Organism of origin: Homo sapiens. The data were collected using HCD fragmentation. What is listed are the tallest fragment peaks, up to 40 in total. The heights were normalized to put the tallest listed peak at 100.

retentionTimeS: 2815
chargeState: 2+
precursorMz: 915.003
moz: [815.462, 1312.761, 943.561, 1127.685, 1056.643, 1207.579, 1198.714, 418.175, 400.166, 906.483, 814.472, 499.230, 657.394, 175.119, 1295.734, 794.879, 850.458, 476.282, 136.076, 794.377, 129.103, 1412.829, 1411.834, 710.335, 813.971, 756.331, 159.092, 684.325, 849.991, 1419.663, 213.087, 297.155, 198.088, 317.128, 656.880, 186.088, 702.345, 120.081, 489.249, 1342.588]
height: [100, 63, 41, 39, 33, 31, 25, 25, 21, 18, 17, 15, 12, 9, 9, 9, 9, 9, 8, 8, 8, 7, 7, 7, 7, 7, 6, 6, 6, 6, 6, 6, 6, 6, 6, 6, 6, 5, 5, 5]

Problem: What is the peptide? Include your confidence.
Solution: MANTVNAALKPLETLSR [99%]

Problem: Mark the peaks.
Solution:
815.462	y7
1312.761	y12
943.561	y8
1127.685	y10
1056.643	y9
1198.714	y11
418.175	b4
400.166	b4-H2O
906.483	parent-NH3++
499.230	b5-H2O
175.119	y1
1295.734	y12-NH3
476.282	y4
1412.829	y13 iso1
1411.834	y13
813.971	y15++
756.331	b8-NH3
317.128	b3
656.880	y12++
186.088	int. AN

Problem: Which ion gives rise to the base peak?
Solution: Ion: y7. m/z: 815.462. Corresponds to the last 7 residues (PLETLSR), charge 1+.